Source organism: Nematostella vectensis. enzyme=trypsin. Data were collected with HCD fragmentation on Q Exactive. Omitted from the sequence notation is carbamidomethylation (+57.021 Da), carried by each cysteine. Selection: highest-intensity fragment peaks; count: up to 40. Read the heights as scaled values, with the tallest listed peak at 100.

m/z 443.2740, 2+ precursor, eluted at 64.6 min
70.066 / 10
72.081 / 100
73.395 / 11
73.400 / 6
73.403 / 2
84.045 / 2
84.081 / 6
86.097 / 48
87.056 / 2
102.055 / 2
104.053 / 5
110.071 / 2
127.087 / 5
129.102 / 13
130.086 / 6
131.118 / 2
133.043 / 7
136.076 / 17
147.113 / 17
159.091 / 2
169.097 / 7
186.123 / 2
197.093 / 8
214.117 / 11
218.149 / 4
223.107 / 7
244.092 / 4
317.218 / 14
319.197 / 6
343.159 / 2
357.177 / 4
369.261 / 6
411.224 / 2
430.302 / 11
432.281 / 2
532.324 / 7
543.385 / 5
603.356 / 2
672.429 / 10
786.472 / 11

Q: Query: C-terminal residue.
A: Lysine (K)

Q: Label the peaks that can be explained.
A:
147.113  y1
317.218  y3
430.302  y4
543.385  y5
672.429  y6
786.472  y7
214.117  b2
343.159  b3
129.102  y1-H2O
130.086  y1-NH3
197.093  b2-NH3
186.123  a2
244.092  int(NE)
357.177  int(NEL)
72.081  imm(V)
84.045  imm(E-H2O)
84.081  imm(K-NH3)
86.097  imm(L/I)
87.056  imm(N)
102.055  imm(E)

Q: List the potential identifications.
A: VNELIGIK
ID confidence: almost certain, 99%

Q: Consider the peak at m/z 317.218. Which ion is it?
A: m/z 317.218 is y3: the last 3 residues (GIK), charge 1+.